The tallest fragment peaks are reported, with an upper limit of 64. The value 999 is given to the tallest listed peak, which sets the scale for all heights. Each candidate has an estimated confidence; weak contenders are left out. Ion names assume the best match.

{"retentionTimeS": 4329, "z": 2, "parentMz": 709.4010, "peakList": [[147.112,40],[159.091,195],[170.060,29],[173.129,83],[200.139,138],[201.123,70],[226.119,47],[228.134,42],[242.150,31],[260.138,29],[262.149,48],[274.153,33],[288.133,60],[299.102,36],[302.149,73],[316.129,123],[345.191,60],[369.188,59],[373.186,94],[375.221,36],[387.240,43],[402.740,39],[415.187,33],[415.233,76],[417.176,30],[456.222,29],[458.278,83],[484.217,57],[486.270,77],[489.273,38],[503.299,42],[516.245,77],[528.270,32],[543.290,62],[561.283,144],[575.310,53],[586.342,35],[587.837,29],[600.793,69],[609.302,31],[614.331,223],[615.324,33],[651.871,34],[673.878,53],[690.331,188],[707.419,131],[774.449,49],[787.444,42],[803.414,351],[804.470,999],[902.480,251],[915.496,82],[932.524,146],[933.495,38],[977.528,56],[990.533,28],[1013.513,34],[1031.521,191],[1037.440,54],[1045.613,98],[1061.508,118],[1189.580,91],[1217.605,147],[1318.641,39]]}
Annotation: y7+ (804.470) | b6+ (614.331) | y8+ (932.524) | y6+ (707.419) | y9+ (1045.613) | b4+ (373.186) | a5+ (458.278) | y8-NH3+ (915.496) | b5+ (486.270) | PGFL internal (415.233) | PGF internal (302.149) | PGFLQ internal (543.290) | a4+ (345.191) | y12++ (673.878) | b3+ (226.119) | y7-NH3+ (787.444) | y7++ (402.740) | b12++ (651.871) | b11++ (587.837)
ID: APGFLQPPPLRQP
Assignment confidence: high, 99%
Alternative assignments: none close
PTMs: none | Monoisotopic mass: 1416.7878 Da | Precursor mass error: -0.2 ppm | Cleavages seen: 8 of 12 | Protein match: Polyadenylate-binding protein-interacting protein 1 (PAIP1, Q9H074) | Position in protein: 50-62 | Taxon: Homo sapiens | Neutral mass: 1416.787 Da | Specificity: one end was not made by the enzyme

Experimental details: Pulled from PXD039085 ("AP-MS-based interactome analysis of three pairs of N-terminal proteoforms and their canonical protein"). Taxon: Homo sapiens. The sample: strain: HEK293T; material: cells (anti-FLAG pull-down from lysate); treatment: bait PAIP1-FLAG canonical (full-length). Protease: trypsin. MS2 spectra: HCD, acquired on Q Exactive HF.